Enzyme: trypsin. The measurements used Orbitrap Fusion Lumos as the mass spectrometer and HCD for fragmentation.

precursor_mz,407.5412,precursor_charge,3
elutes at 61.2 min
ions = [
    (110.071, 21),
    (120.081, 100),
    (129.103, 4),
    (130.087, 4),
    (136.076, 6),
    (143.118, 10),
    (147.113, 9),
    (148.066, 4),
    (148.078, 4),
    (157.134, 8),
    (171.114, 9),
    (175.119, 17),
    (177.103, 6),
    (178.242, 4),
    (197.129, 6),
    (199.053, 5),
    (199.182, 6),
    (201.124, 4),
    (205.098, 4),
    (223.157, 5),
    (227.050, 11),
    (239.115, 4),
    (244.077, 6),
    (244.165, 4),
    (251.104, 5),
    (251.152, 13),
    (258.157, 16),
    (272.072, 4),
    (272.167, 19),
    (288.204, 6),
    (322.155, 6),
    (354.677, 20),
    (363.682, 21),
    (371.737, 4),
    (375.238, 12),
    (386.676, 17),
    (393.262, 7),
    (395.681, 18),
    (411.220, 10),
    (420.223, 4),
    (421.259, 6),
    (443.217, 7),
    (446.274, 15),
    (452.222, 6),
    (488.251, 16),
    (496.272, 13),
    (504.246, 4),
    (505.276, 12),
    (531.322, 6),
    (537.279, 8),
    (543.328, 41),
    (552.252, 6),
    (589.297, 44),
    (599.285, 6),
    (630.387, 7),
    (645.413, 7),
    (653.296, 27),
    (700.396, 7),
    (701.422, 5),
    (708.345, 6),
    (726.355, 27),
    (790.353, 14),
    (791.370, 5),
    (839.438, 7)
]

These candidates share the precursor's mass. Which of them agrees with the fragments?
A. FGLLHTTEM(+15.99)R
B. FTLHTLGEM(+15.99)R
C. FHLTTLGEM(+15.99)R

Which one? A, FGLLHTTEM(+15.99)R. Ion types: b and y; matched: 9 for A, 3 for B and 3 for C.

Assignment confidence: very high
Assigned peaks: {"imm. F": 120.08, "y(5)-CH4SO": 589.30, "y(6)-CH4SO": 726.36, "y(5)": 653.30, "imm. H": 110.07, "y(6)-CH4SO 2+": 363.68, "y(6) 2+": 395.68, "y(1)": 175.12, "y(6)-H2O 2+": 386.68, "y(2)-CH4SO": 258.16, "y(4)-CH4SO": 488.25, "y(6)": 790.35, "y(9)-CH4SO 2+": 505.28, "y(9) 2+": 537.28, "y(7)-H2O 2+": 443.22, "y(7)-CH4SO": 839.44, "y(4)": 552.25, "int GLLH": 421.26, "a(2)": 177.10, "y(7) 2+": 452.22, "y(2)": 322.16, "y(7)-CH4SO 2+": 420.22, "b(2)": 205.10}